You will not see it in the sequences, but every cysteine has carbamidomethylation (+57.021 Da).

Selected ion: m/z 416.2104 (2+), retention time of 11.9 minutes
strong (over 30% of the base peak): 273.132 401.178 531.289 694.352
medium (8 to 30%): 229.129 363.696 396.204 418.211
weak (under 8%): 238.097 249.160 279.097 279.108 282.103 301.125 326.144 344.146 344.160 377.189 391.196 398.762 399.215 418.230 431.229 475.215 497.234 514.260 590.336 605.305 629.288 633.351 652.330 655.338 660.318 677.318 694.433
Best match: HYIGGER [probable, 95%]
Elemental formula: C36H54N12O11 | Calculated mass: 830.4035 Da | Mass error: +3.3 ppm | Intensity explained: 73% | Backbone bonds with an ion: 3 of 6 | Protein's organism: Caulobacter vibrioides | Precursor neutral mass: 830.406 Da | Residues whose order the peaks leave open: G4-R7
Assigned peaks:
273.132 → a2
301.125 → b2
344.160 → y3-17
391.196 → internal YIGG
396.204 → b3-18
401.178 → y4-17
418.211 → y4
514.260 → y5-17
531.289 → y5
677.318 → y6-17
694.352 → y6

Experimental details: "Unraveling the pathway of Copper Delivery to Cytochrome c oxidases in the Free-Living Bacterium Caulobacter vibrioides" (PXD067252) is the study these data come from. Sampled organism(s): Caulobacter vibrioides NA1000. Experimental condition: strain: NA1000; material: whole cells. Enzyme: trypsin. Instrument: timsTOF Pro.